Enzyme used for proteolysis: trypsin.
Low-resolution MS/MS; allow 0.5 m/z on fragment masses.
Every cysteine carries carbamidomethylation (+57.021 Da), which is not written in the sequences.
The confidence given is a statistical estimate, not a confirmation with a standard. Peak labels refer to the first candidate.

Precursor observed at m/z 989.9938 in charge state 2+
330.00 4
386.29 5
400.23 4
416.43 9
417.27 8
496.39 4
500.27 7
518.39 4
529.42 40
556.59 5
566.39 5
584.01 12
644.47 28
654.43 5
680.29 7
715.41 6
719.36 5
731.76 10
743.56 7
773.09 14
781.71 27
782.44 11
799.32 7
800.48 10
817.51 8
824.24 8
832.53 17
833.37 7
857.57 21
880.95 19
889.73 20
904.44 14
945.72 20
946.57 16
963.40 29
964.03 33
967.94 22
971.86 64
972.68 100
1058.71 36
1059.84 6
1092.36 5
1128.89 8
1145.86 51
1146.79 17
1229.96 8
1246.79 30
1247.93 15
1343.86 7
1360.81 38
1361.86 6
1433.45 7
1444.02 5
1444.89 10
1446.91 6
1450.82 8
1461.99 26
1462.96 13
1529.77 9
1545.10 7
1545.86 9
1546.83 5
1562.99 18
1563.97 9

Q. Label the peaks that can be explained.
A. 416.43 y3 +LKR, 529.42 y4 +I, 644.47 y5 +D, 743.56 y6 +V, 857.57 y7 +N, 971.86 y8 +N, 1058.71 y9 +S, 1145.86 y10 +S, 1246.79 y11 +T, 1360.81 y12 +N, 1461.99 y13 +T, 731.76 y13^2+, 1562.99 y14 +T, 832.53 y15^2+ +T, 889.73 y16^2+ +N, 518.39 b5, 1450.82 b14, 1343.86 y12-NH3, 1444.02 y13-H2O, 1444.89 y13-NH3, 1545.10 y14-H2O, 773.09 y14-H2O^2+, 400.23 b4-NH3, 500.27 b5-H2O, 715.41 b7-H2O, 817.51 b8-NH3, 904.44 b9-NH3, 1545.86 b15-H2O or y14-NH3, 1059.84 y9 M+1, 1146.79 y10 M+1, 1247.93 y11 M+1, 1361.86 y12 M+1, 1462.96 y13 M+1, 1563.97 y14 M+1

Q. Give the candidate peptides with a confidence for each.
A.
#1 SNNTTTNTSSNNVDILKR	0.99

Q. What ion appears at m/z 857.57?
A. Identity of m/z 857.57: y7 - the last 7 residues (NVDILKR), charge 1+.

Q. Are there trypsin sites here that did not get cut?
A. Uncut after K17; total 1.

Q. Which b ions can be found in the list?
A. b5 and b14.